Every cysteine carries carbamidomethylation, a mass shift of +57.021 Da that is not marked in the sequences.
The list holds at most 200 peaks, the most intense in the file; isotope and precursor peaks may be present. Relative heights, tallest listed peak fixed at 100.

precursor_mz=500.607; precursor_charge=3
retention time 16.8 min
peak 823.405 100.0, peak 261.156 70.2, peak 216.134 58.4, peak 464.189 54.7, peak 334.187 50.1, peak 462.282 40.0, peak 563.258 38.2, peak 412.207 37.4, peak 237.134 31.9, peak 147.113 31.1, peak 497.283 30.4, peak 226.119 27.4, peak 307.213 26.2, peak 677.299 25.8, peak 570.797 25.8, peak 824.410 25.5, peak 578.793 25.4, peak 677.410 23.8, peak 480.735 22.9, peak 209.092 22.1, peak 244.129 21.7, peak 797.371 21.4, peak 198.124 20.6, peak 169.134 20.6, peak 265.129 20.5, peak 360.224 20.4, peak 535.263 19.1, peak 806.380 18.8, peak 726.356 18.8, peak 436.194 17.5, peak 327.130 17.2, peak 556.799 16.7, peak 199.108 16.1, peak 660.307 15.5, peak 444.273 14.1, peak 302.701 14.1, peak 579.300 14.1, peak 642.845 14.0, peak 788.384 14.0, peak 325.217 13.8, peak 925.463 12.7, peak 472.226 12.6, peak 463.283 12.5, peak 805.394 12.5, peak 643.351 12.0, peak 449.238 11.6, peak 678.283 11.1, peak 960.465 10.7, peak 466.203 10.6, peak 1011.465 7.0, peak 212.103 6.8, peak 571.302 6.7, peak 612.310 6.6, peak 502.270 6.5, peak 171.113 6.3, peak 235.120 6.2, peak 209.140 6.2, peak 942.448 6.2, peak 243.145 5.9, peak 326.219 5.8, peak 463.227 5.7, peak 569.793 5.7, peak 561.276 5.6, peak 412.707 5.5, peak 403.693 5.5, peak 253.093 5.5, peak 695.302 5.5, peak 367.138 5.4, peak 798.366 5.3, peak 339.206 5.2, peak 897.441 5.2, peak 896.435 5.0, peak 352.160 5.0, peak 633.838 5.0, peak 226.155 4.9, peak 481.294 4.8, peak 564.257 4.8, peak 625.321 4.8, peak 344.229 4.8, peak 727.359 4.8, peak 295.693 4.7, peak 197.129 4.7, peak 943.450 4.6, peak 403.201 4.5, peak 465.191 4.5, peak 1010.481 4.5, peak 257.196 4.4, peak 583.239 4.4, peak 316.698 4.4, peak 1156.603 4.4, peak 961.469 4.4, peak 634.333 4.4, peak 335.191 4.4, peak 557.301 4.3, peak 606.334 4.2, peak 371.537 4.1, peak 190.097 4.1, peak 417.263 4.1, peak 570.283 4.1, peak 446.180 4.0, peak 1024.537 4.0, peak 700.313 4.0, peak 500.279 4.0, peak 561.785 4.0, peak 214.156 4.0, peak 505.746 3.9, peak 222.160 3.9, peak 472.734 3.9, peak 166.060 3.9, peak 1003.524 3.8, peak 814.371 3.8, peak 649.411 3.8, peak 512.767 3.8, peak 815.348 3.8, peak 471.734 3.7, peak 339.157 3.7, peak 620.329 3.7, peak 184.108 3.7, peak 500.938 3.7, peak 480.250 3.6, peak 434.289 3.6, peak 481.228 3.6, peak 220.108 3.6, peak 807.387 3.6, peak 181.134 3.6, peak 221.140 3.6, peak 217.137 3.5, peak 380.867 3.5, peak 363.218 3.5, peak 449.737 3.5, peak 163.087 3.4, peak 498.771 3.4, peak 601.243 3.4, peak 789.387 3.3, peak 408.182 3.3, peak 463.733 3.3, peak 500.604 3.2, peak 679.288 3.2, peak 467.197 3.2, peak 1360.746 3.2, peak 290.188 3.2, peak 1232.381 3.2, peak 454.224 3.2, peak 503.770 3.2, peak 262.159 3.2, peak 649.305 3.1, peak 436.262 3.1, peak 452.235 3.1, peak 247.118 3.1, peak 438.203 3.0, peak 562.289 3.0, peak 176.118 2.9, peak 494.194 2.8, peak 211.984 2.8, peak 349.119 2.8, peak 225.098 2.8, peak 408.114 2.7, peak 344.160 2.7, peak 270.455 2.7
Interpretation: SKKPVHPNDHVNK, 99%
Theoretical neutral mass: 1498.8005 Da
Matched intensity: 68%
Backbone bonds with an ion: 10 of 12
Observed mass: 1498.799 Da
Assigned peaks: y1 147.113 | int(PV-CO) 169.134 | int(PN-CO) 184.108 | int(PV) 197.129 | b2-H2O 198.124 | b2-NH3 199.108 | int(VH-CO) 209.140 | int(PN) 212.103 | b2 216.134 | b2 13C 217.137 | int(DH-CO) 225.098 | int(KP) 226.155 | int(HP) 235.120 | int(VH) 237.134 | y2-H2O 243.145 | y2-NH3 244.129 | int(DH) 253.093 | int(KK) 257.196 | y2 261.156 | y2 13C 262.159 | int(PND) 327.130 | int(PVH) 334.187 | int(PVH) 13C 335.191 | b6^2 339.206 | b3 344.229 | int(DHV) 352.160 | y3 360.224 | int(NDH) 367.138 | y7-H2O^2 403.201 | y7-NH3^2 403.693 | y7^2 412.207 | y7^2 13C 412.707 | int(KPVH) 462.282 | int(KPVH) 13C 463.283 | int(HPND) 464.189 | int(HPND) 13C 465.191 | int(NDHV) 466.203 | y8-H2O^2 471.734 | y8-NH3^2 472.226 | y8^2 480.735 | y4 497.283 | p^3 500.604 | p^3 13C 500.938 | b9^2 502.270 | int(PNDHV) 563.258 | int(PNDHV) 13C 564.257 | y10-H2O^2 569.793 | y10-NH3^2 570.283 | b10^2 570.797 | b10^2 13C 571.302 | y10^2 578.793 | y10^2 13C 579.300 | y5 612.310 | b11^2 620.329 | y11-H2O^2 633.838 | y11^2 642.845 | y11^2 13C 643.351 | a6 649.411 | int(PVHPND) 660.307 | int(PNDHVN) 677.299 | b6 677.410 | y6 726.356 | y6 13C 727.359 | y7-H2O 805.394 | y7-NH3 806.380 | y7-NH3 13C 807.387 | y7 823.405 | y7 13C 824.410 | y8-H2O 942.448 | y8-H2O 13C 943.450 | y8 960.465 | y8 13C 961.469 | b9 1003.524

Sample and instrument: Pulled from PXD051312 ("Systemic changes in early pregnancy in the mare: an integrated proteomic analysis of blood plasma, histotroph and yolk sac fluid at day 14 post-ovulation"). The analysed material came from Equus caballus. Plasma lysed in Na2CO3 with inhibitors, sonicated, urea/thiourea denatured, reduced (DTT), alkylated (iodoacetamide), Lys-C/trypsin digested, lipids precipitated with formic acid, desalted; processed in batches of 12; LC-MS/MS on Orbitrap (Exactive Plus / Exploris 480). Proteolysis: trypsin. Which fragmentation method? HCD.